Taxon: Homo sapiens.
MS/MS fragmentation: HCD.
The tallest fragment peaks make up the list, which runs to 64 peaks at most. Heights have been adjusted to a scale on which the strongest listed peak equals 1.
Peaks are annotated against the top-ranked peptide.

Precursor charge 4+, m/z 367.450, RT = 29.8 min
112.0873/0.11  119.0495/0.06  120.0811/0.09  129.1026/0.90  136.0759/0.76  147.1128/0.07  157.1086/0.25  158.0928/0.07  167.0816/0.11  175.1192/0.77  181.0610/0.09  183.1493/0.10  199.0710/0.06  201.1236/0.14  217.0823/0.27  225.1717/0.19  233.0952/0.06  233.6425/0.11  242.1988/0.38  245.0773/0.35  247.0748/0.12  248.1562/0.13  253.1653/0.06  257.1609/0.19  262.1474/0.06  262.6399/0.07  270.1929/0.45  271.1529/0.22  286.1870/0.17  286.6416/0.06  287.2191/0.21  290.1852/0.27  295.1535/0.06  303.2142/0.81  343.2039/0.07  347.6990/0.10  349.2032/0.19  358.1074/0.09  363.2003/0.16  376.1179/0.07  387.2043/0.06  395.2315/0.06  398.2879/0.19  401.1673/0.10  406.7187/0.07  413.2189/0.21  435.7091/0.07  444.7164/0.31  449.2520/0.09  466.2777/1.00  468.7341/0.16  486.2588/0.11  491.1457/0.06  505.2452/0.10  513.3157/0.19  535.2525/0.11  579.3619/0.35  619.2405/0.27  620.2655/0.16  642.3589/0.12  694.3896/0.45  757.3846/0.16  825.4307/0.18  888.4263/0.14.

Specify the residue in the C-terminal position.
Arginine [R].

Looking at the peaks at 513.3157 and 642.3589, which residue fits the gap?
Gap 129.0432: glutamate (E), residue mass 129.0426.

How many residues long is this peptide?
11 residues in total.

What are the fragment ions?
{"175.1192": "y1 +R", "303.2142": "y2 +K", "466.2777": "y3 +Y", "233.6425": "y3²⁺", "579.3619": "y4 +L", "290.1852": "y4²⁺", "694.3896": "y5 +D", "347.6990": "y5²⁺", "825.4307": "y6 +M", "413.2189": "y6²⁺", "535.2525": "y8²⁺ +DE", "270.1929": "b2 +RL", "398.2879": "b3 +K", "513.3157": "b4 +D", "257.1609": "b4²⁺", "642.3589": "b5 +E", "387.2043": "b6²⁺ +M", "888.4263": "b7 +D", "444.7164": "b7²⁺", "157.1086": "y1-H2O", "158.0928": "y1-NH3", "286.1870": "y2-NH3", "449.2520": "y3-NH3", "468.7341": "y7-H2O²⁺", "253.1653": "b2-NH3", "248.1562": "b4-H2O²⁺", "435.7091": "b7-H2O²⁺", "242.1988": "a2", "217.0823": "int DE-CO", "245.0773": "int DE", "247.0748": "int MD", "358.1074": "int DEM-H2O", "376.1179": "int DEM", "486.2588": "int LKDE", "491.1457": "int DEMD", "112.0873": "Imm-R-NH3", "136.0759": "Imm-Y"}

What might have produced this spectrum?
RLKDEMDLYKR (secure)

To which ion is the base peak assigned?
Ion: y3. m/z: 466.2777. Corresponds to the last 3 residues (YKR), charge 1+.

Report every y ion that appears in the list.
y1, y2, y3, y4, y5, y6 and y8.